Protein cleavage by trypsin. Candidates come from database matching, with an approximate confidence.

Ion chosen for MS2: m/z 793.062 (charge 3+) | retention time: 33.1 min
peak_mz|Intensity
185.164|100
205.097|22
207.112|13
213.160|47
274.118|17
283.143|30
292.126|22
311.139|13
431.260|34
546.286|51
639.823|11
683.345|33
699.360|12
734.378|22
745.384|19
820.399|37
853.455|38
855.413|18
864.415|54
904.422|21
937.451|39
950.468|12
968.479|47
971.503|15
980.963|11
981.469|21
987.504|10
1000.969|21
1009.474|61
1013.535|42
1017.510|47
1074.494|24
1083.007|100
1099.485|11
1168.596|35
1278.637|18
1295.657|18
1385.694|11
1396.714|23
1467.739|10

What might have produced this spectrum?
LVFGSFSGDATQSLNGLHN[Deamidated]GNLK, 0.98

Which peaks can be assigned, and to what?
1083.007 is y21²⁺ | 185.164 is a2 | 1009.474 is y20²⁺ | 546.286 is y5 | 213.160 is b2 | 937.451 is y18²⁺ | 853.455 is y8 | 820.399 is y16²⁺ | 431.260 is y4 | 683.345 is y6 | 1074.494 is y21-NH3²⁺ | 1396.714 is y13 | 292.126 is internal FGS | 205.097 is internal FG | 734.378 is y14²⁺ | 1000.969 is y20-NH3²⁺ | 981.469 is b10 | 1278.637 is y12-NH3 | 855.413 is y17-NH3²⁺ | 1295.657 is y12 | 274.118 is internal FGS-H2O | 950.468 is y9-NH3 | 980.963 is y19²⁺ | 639.823 is y12-NH3²⁺ | 1467.739 is y14